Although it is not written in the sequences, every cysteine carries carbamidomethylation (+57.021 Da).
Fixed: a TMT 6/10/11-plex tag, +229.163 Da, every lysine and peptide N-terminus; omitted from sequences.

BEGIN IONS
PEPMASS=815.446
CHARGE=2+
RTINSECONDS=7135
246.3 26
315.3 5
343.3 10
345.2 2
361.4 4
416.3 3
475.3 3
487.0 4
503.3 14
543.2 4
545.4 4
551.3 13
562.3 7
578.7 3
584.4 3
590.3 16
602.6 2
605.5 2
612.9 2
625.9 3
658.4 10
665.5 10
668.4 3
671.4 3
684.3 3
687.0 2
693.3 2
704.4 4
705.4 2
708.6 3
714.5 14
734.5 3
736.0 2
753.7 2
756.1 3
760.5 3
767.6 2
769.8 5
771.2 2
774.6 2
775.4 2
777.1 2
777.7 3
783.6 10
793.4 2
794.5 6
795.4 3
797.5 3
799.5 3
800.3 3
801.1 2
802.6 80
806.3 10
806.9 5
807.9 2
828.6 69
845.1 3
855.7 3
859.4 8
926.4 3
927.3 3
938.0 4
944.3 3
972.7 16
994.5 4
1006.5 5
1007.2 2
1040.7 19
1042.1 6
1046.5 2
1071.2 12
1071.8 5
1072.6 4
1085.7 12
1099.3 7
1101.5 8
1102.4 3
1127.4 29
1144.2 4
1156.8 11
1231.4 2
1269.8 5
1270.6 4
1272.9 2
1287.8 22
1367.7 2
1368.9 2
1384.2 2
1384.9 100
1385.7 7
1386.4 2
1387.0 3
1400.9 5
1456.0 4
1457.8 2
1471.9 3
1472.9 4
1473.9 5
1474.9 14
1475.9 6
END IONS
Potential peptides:
1) LCSPDGILALDAR [secure, 99%]
Modified residues: only the fixed ones
Molecular formula: C67[13C]4H121N18[15N]O22S
Cleavages seen: 10 of 12
From protein: Acetyl-CoA synthetase (PAPYR_1269, A0ABQ8UX06)
Position in protein: 824-836
Taxon: Paratrimastix pyriformis
Measured neutral mass: 1628.877 Da
Explained peaks:
ion	m/z
y2	246.3
a1	315.3
b1 or y3-H2O	343.3
y3	361.4
b2	503.3
y5	545.4
b3	590.3
y6	658.4
y7-H2O	753.7
a5	774.6
b5	802.6
y8	828.6
b7	972.7
y10	1040.7
b8	1085.7
b9	1156.8
y12	1287.8
b11	1384.9
b11 13C	1385.7
b12	1456.0

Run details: Organism: Paratrimastix pyriformis. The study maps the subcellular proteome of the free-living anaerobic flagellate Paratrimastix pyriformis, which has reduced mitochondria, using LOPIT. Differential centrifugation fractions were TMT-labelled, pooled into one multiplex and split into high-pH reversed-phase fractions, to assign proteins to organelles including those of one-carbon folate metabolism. Recorded for this sample: material: cells; tmt channels: differential centrifugation subcellular fractions (LOPIT). Enzyme: trypsin. Fragmentation: CID; instrument: Orbitrap Fusion. Fragment masses are of low resolution, good to about 0.5 m/z.